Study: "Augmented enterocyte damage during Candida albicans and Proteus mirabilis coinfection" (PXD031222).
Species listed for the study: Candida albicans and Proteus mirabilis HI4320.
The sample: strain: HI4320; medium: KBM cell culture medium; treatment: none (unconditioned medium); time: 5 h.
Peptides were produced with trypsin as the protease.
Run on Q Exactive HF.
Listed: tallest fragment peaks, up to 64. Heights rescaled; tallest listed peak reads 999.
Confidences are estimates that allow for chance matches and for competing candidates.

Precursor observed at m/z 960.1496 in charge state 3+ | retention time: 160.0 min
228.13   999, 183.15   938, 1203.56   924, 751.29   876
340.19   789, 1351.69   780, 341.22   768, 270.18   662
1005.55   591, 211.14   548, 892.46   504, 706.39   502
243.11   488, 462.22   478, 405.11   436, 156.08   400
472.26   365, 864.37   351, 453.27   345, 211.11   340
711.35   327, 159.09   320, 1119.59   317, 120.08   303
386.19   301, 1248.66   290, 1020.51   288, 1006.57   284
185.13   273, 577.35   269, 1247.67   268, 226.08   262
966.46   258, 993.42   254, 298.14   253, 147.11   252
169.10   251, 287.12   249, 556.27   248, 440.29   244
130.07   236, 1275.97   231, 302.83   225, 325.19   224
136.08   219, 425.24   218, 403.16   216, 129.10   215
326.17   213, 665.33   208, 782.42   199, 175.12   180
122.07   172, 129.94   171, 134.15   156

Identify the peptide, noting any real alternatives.
1. VQLVHEWLNQLVSEPIEIC[Carbamidomethyl]EDAEK 0.99

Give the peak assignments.
129.10 is y1-H2O; 130.07 is y2-NH3++; 147.11 is y1; 159.09 is immonium W; 183.15 is internal-PI-CO; 211.11 is b2-NH3; 211.14 is internal-PI; 228.13 is b2; 243.11 is internal-NQ; 340.19 is internal-EPI; 341.22 is b3; 403.16 is internal-EIC[Carbamidomethyl]; 405.11 is internal-C[Carbamidomethyl]ED; 440.29 is b4; 453.27 is internal-PIEI; 462.22 is y4; 577.35 is b5; 706.39 is b6; 751.29 is y6; 864.37 is y7; 892.46 is b7; 993.42 is y8; 1005.55 is b8; 1119.59 is b9; 1203.56 is y10; 1247.67 is b10

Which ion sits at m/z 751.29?
Peak m/z 751.29 -> y6: the last 6 residues (CEDAEK), charge 1+.

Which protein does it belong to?
D-2-hydroxyglutarate dehydrogenase (PMI1419, B4EX54, Proteus mirabilis), residues 889 to 912.